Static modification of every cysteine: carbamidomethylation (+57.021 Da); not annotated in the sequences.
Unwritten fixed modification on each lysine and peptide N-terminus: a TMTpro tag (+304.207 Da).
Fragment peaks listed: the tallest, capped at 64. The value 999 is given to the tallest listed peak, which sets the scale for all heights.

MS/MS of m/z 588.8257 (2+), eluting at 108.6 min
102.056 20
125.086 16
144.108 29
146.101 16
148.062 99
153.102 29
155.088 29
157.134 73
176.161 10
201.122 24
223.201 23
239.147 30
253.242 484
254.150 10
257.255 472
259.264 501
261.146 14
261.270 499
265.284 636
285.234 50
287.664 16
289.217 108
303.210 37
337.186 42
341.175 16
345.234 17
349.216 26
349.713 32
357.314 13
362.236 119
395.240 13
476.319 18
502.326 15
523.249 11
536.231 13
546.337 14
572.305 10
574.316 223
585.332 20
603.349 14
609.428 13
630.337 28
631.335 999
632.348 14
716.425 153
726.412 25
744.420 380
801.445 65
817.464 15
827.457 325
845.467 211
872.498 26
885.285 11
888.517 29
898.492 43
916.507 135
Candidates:
* GPDGLTALE - 99%
Molecular formula: C45[13C]7H86N10[15N]2O18 | Calculated monoisotopic mass: 1175.6359 Da | Precursor error: +0.8 ppm | Explained intensity: 44% | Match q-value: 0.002 | Protein match: Myotrophin (Mtpn, A0A8C2QDS1) | Position in protein: 98-106 | Species: Cricetulus griseus | Precursor neutral mass: 1175.637 Da | Peptide ends: one end was not made by the enzyme | Order taken from the database: P2-D3
Fragment annotation:
m/z 631.34: b4
m/z 744.42: b5
m/z 827.46: b6-H2O
m/z 574.32: b3
m/z 845.47: b6
m/z 716.43: a5
m/z 916.51: b7
m/z 362.24: b1
m/z 148.06: y1
m/z 898.49: b7-H2O
m/z 888.52: a7
m/z 726.41: b5-H2O
m/z 585.33: y6-H2O
m/z 102.06: immonium E
m/z 261.15: y2

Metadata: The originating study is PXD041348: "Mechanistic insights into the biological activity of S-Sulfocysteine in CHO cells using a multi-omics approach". The sample analysed here came from Cricetulus griseus. Sample details: run type: fraction series; strain: CHO-K1 GS; material: cells; extract: tryptic peptides, high pH reversed-phase fraction; fraction: fraction 1. The protein sample was treated with trypsin for digestion. The experiment used timsTOF Pro as its mass spectrometer.